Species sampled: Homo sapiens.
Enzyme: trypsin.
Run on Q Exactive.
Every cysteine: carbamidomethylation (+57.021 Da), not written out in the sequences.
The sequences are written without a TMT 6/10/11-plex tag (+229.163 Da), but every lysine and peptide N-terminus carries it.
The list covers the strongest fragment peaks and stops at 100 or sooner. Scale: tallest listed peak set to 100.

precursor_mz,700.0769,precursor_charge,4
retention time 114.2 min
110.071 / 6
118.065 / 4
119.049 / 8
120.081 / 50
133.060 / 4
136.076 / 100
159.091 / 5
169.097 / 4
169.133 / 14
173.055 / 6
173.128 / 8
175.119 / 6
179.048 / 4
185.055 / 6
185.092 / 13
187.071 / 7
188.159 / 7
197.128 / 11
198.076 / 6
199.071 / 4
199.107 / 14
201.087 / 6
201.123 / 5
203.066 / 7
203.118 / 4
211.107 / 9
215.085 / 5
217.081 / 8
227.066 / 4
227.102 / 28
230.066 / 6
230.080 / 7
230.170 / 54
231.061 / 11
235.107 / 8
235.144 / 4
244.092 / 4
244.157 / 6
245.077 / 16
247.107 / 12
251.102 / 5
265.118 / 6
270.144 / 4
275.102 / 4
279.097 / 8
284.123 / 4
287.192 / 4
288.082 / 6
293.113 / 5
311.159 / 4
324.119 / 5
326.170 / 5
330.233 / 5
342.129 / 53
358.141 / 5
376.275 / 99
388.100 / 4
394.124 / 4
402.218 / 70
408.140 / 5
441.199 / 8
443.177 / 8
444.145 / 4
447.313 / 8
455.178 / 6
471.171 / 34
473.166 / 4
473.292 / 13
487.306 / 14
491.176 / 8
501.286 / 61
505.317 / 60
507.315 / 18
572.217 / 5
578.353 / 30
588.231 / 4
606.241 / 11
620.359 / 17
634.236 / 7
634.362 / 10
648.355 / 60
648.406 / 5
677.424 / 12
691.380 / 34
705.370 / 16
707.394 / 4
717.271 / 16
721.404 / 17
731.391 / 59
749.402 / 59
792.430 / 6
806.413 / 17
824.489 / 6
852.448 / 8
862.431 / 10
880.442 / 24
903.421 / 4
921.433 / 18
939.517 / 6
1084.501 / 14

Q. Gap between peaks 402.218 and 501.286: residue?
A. The difference is 99.068, which corresponds to valine (V), residue mass 99.068.

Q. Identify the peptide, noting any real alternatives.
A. GDVFTMPEDEYTVYDDGEEK (0.99)

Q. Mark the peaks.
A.
m/z 120.081: immonium F
m/z 136.076: immonium Y
m/z 173.055: int. DG
m/z 173.128: int. TV-28
m/z 187.071: int. GE
m/z 199.107: int. PE-28
m/z 201.123: int. TV
m/z 203.066: int. DD-28
m/z 217.081: int. ED-28
m/z 227.066: int. ED-18
m/z 227.102: int. PE
m/z 230.170: cleaved tag
m/z 231.061: int. DD
m/z 244.157: y2-18^2+
m/z 245.077: int. ED
m/z 247.107: int. YT-18
m/z 251.102: int. YD-28
m/z 265.118: int. YT
m/z 275.102: int. EY-18
m/z 279.097: int. YD
m/z 287.192: b1
m/z 288.082: int. DDG
m/z 293.113: int. EY
m/z 324.119: int. PED-18
m/z 342.129: int. PED
m/z 358.141: int. MPE
m/z 376.275: y1
m/z 394.124: int. YDD
m/z 402.218: b2
m/z 408.140: int. DEY
m/z 471.171: int. PEDE
m/z 473.166: int. MPED
m/z 473.292: a3
m/z 487.306: y2-18
m/z 501.286: b3
m/z 505.317: y2
m/z 620.359: a4
m/z 634.236: int. PEDEY
m/z 634.362: y3
m/z 648.355: b4
m/z 691.380: y4
m/z 721.404: a5
m/z 731.391: b5-18
m/z 749.402: b5
m/z 806.413: y5
m/z 852.448: a6
m/z 862.431: b6-18
m/z 880.442: b6
m/z 903.421: y6-18
m/z 921.433: y6
m/z 1084.501: y7

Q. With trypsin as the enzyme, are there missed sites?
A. Zero missed sites.

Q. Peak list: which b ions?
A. b1, b2, b3, b4, b5 and b6.